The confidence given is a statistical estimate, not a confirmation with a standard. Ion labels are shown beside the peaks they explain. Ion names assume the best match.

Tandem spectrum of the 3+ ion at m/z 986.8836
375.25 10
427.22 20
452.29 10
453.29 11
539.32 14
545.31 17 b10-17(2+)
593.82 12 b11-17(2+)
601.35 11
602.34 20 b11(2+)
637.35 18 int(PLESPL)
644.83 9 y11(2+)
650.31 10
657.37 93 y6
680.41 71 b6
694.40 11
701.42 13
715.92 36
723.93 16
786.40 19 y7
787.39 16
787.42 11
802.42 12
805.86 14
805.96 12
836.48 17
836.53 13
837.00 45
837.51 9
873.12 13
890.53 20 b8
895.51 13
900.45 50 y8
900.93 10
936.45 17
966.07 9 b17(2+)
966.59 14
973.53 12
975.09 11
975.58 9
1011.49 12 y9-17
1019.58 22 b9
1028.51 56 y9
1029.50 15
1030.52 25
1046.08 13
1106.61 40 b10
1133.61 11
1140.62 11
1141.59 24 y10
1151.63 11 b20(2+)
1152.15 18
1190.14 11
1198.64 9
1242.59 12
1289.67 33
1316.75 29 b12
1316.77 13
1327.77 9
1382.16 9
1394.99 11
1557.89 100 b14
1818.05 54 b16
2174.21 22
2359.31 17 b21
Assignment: RPVDLVPLESPLIQIFLQNEGPQSLR (near certain, 99%)
Chemical formula: C134H220N36O39
Error: -1.6 ppm
Share of listed intensity explained: 53%
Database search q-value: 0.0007
Source protein: Ankyrin repeat and SOCS box protein 9 (Asb9, Q91ZT8)
Organism: Mus musculus

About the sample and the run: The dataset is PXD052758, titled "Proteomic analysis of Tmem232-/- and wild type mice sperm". The sample was obtained from Mus musculus. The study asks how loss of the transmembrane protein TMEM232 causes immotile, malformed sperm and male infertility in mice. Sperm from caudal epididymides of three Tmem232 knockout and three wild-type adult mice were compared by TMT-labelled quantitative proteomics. Sample conditions: material: sperm from caudal epididymis; time: 8 weeks old; multiplexed genotypes: Tmem232 knockout and wild type. Digestion: trypsin. Tandem mass spectra were obtained on timsTOF Pro. Note that fragments of known charge are reported as if singly charged.